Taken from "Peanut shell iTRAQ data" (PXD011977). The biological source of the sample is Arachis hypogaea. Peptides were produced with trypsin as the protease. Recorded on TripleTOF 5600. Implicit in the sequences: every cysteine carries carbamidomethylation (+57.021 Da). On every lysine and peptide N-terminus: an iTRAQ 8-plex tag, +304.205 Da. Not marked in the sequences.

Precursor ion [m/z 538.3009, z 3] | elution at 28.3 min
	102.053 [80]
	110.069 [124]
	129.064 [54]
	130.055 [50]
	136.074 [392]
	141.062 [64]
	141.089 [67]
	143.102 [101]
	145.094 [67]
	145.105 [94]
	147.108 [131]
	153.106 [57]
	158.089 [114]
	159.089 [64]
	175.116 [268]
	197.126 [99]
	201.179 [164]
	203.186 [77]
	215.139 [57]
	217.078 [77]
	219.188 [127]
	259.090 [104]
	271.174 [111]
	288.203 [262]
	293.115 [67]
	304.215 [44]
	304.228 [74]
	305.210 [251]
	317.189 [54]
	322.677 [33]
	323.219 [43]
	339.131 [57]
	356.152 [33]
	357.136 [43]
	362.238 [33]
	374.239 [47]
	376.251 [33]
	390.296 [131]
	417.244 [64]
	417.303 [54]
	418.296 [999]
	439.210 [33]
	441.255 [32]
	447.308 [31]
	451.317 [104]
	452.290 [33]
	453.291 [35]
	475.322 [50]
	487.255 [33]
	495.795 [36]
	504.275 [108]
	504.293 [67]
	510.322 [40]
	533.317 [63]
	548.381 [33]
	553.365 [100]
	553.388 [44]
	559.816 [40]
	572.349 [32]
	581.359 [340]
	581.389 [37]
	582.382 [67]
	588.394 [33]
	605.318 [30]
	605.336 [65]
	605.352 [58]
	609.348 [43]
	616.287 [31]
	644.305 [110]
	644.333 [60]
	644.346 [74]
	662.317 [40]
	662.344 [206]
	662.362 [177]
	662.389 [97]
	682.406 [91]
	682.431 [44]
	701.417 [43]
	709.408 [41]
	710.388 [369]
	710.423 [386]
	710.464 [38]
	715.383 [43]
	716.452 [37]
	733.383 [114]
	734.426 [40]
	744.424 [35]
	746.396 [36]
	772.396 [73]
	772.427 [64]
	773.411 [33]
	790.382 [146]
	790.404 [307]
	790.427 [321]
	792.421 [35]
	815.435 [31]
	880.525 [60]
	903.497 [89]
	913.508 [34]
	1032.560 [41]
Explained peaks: y1 +R (175.116), y2 +I (288.203), y3 +E (417.244), y4 +S (504.275), y5 +T (605.318), y6 +G (662.344), y7 +A (733.383), y8 +G (790.404), y9 +I (903.497), b1 +L (418.296), b2 +Y (581.359), y2-NH3 (271.174), y4-NH3 (487.255), y6-H2O (644.333), y6-H2O(2+) (322.677), y8-H2O (772.396), a1 (390.296), a2 (553.365), a3 (682.406), E immonium (102.053), Y immonium (136.074), whole tag (305.210)
Top candidate: LYEIGAGTSEIR (confidence 99%)
Chemical formula: C64[13C]7H117N18[15N]O23
Theoretical neutral mass: 1611.8775 Da
Explained intensity: 42%
Bonds covered: 11 of 11
Measured neutral mass: 1611.881 Da
Order taken from the database: none